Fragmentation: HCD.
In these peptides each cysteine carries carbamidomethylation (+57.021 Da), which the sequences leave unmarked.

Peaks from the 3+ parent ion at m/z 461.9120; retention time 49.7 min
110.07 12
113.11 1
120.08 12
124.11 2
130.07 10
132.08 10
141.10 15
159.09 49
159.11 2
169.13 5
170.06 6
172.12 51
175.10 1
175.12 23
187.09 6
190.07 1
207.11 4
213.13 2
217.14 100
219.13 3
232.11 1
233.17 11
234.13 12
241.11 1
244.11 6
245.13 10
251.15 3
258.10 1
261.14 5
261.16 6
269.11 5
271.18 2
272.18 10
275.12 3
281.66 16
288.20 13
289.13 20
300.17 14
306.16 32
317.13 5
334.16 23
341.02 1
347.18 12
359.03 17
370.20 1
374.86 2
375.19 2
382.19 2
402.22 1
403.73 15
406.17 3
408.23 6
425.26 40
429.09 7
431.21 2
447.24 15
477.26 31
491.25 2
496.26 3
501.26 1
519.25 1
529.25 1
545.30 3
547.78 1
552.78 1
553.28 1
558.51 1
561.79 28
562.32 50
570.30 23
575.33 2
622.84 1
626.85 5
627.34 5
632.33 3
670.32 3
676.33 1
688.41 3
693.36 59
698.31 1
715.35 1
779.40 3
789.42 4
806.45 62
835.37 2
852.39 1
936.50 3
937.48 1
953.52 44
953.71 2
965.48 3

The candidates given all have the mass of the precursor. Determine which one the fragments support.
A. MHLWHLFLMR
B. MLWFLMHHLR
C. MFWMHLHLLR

Result: B, MLWFLMHHLR. In terms of matched b and y ions, the counts are 6 for A, 16 for B and 3 for C.

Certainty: 99%
Marked peaks: [(217.14, "a2"), (806.45, "y6"), (693.36, "y5"), (562.32, "y4"), (159.09, "imm. W"), (953.52, "y7"), (425.26, "y3"), (306.16, "internal WF-CO"), (477.26, "y7++"), (561.79, "y8-NH3++"), (570.30, "y8++"), (175.12, "y1"), (334.16, "internal WF"), (281.66, "y4++"), (447.24, "internal LWF"), (403.73, "y6++"), (300.17, "internal LW"), (288.20, "y2"), (120.08, "imm. F"), (110.07, "imm. H"), (347.18, "y5++"), (272.18, "internal LW-CO"), (245.13, "b2"), (408.23, "y3-NH3"), (626.85, "y9++"), (269.11, "internal MH"), (789.42, "y6-NH3"), (251.15, "internal HL"), (275.12, "internal HH"), (545.30, "y4-NH3"), (406.17, "internal MHH"), (936.50, "y7-NH3"), (213.13, "y3++"), (431.21, "b3"), (382.19, "internal LMH"), (271.18, "y2-NH3"), (519.25, "internal LMHH"), (676.33, "y5-NH3"), (241.11, "internal MH-CO")]